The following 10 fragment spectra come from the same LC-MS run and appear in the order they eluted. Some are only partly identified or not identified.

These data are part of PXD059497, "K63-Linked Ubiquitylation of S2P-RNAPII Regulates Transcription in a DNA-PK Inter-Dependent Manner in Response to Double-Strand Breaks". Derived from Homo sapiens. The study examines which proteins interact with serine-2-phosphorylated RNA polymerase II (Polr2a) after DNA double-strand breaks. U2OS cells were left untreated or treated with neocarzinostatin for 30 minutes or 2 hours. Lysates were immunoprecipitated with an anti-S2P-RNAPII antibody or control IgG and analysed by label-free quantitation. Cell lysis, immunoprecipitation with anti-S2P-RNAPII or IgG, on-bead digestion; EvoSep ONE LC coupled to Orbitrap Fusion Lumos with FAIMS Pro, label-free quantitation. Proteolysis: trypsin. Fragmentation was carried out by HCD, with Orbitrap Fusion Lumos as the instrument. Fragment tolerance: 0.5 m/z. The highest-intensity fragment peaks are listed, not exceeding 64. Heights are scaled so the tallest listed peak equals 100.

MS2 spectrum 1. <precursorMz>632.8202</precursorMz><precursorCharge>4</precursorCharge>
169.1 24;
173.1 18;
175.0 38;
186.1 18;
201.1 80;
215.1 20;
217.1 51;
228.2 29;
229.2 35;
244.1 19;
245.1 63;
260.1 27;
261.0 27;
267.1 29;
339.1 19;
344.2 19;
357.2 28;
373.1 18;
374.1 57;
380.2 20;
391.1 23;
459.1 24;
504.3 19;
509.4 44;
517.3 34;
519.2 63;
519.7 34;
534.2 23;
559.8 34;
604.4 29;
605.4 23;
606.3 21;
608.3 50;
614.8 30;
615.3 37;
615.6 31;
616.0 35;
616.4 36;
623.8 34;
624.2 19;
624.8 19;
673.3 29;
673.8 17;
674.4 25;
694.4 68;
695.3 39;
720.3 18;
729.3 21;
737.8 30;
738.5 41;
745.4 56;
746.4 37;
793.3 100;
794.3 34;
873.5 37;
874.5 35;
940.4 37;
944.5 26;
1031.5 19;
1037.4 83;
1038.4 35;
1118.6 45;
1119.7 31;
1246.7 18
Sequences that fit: {"IEHEVSSSGQEVQSSAKEVTQLR": "99%"}
Peak labels: 175.0 [y1], 215.1 [a2], 373.1 [y6²⁺], 380.2 [b3], 517.3 [y4], 559.8 [y10²⁺], 608.3 [b5], 614.8 [y11-H2O²⁺], 623.8 [y11²⁺], 673.3 [y12²⁺], 729.3 [y13-NH3²⁺ or y13-H2O²⁺], 737.8 [y13²⁺], 745.4 [y6], 793.3 [b15²⁺], 873.5 [y7], 944.5 [y8], 1031.5 [y9], 1037.4 [b10-NH3], 1038.4 [b10-NH3 M+1], 1118.6 [y10], 1119.7 [y10 M+1], 1246.7 [y11]

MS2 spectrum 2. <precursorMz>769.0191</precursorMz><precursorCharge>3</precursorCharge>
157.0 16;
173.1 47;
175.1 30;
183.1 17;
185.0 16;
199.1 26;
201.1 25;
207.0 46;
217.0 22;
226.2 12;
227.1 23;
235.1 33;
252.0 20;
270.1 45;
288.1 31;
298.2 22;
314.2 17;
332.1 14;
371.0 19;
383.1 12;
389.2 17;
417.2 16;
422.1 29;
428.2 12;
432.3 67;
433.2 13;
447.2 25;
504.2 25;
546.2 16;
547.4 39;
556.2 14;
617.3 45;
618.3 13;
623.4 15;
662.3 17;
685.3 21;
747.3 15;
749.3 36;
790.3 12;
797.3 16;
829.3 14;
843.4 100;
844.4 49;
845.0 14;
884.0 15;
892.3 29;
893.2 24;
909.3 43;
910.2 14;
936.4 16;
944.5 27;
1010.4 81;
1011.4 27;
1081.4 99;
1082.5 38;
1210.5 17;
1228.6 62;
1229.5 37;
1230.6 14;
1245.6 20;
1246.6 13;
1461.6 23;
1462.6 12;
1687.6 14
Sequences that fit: {"FPDRLAEDEGDSEPEAVGQSR isolated at M+1": "90%"}
Peak labels: 175.1 [y1], 217.0 [a2], 227.1 [b2-H2O], 332.1 [a3], 422.1 [y8²⁺], 447.2 [y4], 546.2 [y5], 617.3 [y6], 618.3 [y6 M+1], 623.4 [b11²⁺], 829.3 [b7], 843.4 [y8], 944.5 [b8], 1245.6 [b11], 1246.6 [b11 M+1], 1461.6 [b13], 1462.6 [b13 M+1], 1687.6 [b15]

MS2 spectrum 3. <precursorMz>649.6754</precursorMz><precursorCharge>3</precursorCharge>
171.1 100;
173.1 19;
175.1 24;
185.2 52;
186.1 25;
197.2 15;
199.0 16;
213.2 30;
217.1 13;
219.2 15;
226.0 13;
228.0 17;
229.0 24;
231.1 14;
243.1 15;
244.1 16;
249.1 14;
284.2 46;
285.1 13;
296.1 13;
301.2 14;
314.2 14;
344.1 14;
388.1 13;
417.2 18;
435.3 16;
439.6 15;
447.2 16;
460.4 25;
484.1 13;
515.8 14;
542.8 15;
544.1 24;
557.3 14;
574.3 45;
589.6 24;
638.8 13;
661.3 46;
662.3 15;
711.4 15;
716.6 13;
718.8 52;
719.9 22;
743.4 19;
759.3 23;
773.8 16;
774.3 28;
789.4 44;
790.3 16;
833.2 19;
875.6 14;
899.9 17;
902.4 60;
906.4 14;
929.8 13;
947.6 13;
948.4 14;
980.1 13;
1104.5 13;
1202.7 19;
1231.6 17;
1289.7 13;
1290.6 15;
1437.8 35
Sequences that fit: {"AVLVQFSN[Deamidated]GKLQSPGNMR": "98%"}
Peak labels: 171.1 [b2], 175.1 [y1], 284.2 [b3], 515.8 [y9²⁺], 557.3 [y5-NH3], 574.3 [y5], 661.3 [y6], 662.3 [y6 M+1], 718.8 [y13²⁺], 789.4 [y7], 790.3 [y7 M+1], 902.4 [y8], 1202.7 [y11], 1289.7 [y12]

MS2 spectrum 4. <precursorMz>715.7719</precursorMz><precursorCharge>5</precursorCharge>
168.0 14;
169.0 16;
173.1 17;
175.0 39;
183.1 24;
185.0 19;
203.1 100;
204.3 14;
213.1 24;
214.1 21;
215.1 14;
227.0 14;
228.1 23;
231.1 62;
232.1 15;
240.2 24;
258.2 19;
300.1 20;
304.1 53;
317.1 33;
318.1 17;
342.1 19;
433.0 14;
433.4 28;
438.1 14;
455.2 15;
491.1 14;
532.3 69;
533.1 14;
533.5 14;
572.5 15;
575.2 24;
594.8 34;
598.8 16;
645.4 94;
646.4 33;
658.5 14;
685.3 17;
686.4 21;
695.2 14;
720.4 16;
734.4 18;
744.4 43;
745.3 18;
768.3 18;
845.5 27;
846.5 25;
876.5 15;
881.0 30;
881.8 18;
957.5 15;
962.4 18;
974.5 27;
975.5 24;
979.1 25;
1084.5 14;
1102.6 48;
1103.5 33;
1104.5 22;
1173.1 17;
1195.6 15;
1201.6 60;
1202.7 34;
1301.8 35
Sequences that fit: {"TESSGIETEPTVHHLPLSTEKVVQETVLVEER isolated at M+1": "99%"}
Peak labels: 175.0 [y1], 203.1 [a2], 213.1 [b2-H2O], 231.1 [b2], 300.1 [b3-H2O], 304.1 [y2], 532.3 [y4], 533.1 [y4 M+1], 575.2 [b6], 645.4 [y5], 646.4 [y5 M+1], 686.4 [b7-H2O], 744.4 [y6], 745.3 [y6 M+1], 845.5 [y7], 881.0 [y23³⁺], 957.5 [y8-NH3 or y25³⁺], 974.5 [y8], 1102.6 [y9], 1103.5 [y9 M+1], 1201.6 [y10], 1202.7 [y10 M+1]

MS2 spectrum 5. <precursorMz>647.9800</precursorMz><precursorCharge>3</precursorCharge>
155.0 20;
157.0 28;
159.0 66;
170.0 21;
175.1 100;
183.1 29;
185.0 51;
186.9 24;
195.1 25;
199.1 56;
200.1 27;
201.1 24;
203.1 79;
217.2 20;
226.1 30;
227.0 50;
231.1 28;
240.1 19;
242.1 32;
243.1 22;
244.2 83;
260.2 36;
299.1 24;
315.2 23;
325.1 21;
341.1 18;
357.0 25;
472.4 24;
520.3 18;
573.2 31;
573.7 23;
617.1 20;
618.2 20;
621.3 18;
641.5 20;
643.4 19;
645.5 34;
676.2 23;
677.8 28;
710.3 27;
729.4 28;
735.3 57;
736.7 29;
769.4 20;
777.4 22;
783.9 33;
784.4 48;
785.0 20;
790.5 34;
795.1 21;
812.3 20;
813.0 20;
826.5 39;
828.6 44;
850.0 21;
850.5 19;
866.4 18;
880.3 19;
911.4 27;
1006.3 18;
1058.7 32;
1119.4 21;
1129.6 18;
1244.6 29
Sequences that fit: {"WGMPPQDAFNSHWLVR isolated at M+1": "99%"}
Peak labels: 157.0 [y1-H2O], 159.0 [imm. W], 175.1 [y1], 226.1 [b2-H2O], 244.2 [b2], 357.0 [b3-H2O], 472.4 [b4], 573.2 [y4], 710.3 [y5], 735.3 [y12²⁺], 784.4 [y13²⁺], 812.3 [b7], 911.4 [y7], 1058.7 [y8], 1129.6 [y9], 1244.6 [y10]

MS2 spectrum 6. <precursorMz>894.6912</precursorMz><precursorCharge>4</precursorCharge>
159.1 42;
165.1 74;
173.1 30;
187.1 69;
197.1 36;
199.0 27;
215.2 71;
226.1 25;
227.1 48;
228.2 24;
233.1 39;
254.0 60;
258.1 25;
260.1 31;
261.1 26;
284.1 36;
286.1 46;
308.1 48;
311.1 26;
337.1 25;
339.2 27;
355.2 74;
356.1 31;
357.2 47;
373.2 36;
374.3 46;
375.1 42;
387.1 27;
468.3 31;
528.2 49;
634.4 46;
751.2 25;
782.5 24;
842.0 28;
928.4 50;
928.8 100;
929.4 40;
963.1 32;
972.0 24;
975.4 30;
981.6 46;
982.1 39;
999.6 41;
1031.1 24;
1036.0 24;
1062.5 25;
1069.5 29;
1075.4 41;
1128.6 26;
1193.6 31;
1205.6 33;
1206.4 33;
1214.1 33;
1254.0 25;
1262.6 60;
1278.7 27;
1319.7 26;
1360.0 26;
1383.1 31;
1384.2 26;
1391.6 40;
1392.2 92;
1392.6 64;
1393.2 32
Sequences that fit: {"ASLTLFC[Carbamidomethyl]PEEGDWKNSNLDRHNLQDFINIK isolated at M+1": "90%"}
Peak labels: 260.1 [y2], 355.2 [b4-H2O], 373.2 [b4], 374.3 [y3], 468.3 [b5-H2O], 634.4 [y5], 928.4 [y23³⁺], 975.4 [b17²⁺], 981.6 [y24³⁺ or b25³⁺], 1128.6 [y18²⁺], 1205.6 [b11], 1214.1 [y20²⁺], 1278.7 [y21²⁺], 1392.2 [y23²⁺]

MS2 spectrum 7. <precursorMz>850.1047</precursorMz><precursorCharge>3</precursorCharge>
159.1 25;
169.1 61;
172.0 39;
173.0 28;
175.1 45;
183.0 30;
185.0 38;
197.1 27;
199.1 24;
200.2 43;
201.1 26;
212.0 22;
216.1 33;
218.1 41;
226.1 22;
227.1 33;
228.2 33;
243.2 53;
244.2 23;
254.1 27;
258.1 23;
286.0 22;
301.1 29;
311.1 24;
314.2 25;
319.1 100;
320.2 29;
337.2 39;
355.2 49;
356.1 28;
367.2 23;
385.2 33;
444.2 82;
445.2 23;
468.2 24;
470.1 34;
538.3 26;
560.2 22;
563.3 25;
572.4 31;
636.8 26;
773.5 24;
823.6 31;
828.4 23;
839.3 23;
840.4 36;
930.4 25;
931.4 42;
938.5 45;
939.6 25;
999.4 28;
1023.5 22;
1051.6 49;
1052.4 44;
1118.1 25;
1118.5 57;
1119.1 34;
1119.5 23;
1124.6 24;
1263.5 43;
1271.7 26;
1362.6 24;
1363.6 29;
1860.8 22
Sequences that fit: {"TPSSASTVSVGSSETRGERVIDAVR": "25%", "LQVWDTAGQERFKTITTAYYR isolated at M+1": "5%"}
The fragments do not clearly separate these candidates.
Peak labels (best match): 175.1 [y1], 199.1 [b2], 258.1 [a3], 286.0 [b3], 355.2 [b4-H2O], 444.2 [b5], 445.2 [b5 M+1], 636.8 [y11²⁺], 828.4 [y7], 930.4 [b19-H2O²⁺ or b19-NH3²⁺], 1271.7 [y11]

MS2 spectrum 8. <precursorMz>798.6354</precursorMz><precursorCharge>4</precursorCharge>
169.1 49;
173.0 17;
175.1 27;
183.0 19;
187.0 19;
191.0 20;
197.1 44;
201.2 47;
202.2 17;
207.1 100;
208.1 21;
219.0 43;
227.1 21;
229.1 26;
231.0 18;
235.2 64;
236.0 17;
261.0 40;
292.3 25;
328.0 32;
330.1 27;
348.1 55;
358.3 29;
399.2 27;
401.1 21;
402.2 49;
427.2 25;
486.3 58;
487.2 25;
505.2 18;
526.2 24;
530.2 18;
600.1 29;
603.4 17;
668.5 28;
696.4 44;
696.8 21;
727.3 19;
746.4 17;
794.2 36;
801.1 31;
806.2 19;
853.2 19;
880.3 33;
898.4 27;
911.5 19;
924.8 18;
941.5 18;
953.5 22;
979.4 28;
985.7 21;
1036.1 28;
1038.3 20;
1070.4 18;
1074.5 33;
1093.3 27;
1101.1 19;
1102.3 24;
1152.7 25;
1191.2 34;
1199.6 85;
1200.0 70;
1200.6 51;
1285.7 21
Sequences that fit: {"SFISMEVPVMVVNGKDDMHDVEDELAKR isolated at M+1": "70%", "SFISMEVPVMVVN[Deamidated]GKDDMHDVEDELAKR": "10%"}
Deamidation and a 13C precursor both add about 1 Da.
Peak labels (best match): 175.1 [y1], 207.1 [a2], 235.2 [b2], 330.1 [b3-H2O], 348.1 [b3], 924.8 [b17²⁺], 941.5 [y8-H2O], 1074.5 [y9], 1101.1 [y19²⁺]

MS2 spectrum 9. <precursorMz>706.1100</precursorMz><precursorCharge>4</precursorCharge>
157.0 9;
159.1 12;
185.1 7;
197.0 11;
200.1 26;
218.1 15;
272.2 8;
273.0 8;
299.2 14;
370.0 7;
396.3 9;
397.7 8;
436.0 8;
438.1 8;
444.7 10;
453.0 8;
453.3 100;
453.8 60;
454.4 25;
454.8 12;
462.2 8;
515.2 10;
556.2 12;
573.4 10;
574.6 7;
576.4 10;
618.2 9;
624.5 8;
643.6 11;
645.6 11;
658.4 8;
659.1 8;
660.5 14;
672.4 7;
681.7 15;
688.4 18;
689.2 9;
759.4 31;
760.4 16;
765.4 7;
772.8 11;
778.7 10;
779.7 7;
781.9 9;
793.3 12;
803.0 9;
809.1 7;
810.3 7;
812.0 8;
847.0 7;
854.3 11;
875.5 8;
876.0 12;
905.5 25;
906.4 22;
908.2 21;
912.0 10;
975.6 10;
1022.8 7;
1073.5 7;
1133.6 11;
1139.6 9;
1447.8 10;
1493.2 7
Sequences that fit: {"VPSNASWEQAMKMIINDPRYSALAK isolated at M+1": "90%"}
Peak labels: 159.1 [imm. W], 197.0 [b2], 200.1 [y2-H2O], 218.1 [y2], 453.3 [y8²⁺], 556.2 [b6], 624.5 [y11²⁺], 854.3 [b8-NH3], 875.5 [y23³⁺], 876.0 [y15²⁺], 905.5 [y8], 975.6 [y17²⁺]

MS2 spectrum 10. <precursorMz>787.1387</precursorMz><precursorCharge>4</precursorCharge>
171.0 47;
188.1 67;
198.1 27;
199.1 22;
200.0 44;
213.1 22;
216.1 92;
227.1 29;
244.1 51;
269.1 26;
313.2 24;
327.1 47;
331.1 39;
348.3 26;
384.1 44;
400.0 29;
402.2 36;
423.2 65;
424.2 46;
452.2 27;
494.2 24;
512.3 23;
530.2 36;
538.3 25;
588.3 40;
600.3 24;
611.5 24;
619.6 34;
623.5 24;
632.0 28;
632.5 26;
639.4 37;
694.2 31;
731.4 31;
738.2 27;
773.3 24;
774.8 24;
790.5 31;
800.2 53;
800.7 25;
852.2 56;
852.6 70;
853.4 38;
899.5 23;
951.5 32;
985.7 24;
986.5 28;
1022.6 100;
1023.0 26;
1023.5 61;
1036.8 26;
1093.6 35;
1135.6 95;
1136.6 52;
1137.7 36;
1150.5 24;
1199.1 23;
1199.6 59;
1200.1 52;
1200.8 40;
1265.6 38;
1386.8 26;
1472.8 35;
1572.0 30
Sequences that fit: {"NTDQASMPDNTAAQKVSHLLGINVTDFTR isolated at M+1": "50%", "NTDQASMPDNTAAQKVSHLLGIN[Deamidated]VTDFTR": "30%"}
Deamidation and a 13C precursor both add about 1 Da.
Peak labels (best match): 188.1 [a2], 198.1 [b2-H2O], 216.1 [b2], 313.2 [b3-H2O], 331.1 [b3], 423.2 [y3], 530.2 [b5], 538.3 [y4], 600.3 [b6-NH3], 639.4 [y5], 738.2 [y6], 800.2 [y22³⁺], 852.6 [y7], 853.4 [y7 M+1], 985.7 [y18²⁺], 1022.6 [y9], 1135.6 [y10], 1136.6 [y10 M+1], 1150.5 [y21²⁺], 1199.6 [y22²⁺], 1472.8 [y13], 1572.0 [y14]